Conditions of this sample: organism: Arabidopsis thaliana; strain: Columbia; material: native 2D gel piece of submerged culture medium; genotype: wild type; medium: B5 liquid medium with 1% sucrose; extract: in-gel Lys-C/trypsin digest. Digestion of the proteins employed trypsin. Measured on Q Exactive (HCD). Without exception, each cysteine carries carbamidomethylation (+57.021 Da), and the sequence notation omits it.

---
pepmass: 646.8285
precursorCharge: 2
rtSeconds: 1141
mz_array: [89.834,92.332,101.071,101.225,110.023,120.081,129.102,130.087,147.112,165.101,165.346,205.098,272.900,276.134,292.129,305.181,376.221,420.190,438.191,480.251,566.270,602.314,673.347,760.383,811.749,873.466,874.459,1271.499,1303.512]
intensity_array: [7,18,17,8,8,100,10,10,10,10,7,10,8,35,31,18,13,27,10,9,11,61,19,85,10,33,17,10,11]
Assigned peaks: imm. Q (101.071); imm. F (120.081); y1-H2O (129.102); y1-NH3 (130.087); y1 (147.112); internal GF (205.098); internal FQ (276.134); b3 (292.129); y3 (305.181); y4 (376.221); b4 (420.190); y6 (602.314); y7 (673.347); y8 (760.383); y9 (873.466)
Best hit: SGFQISAPEATGK (firm, 99%)
Molecular formula: C56H89N15O20
Mass error: +1.2 ppm
Explained intensity: 77%
Residues the ladder does not order: S1-F3, P8-E9, T11-G12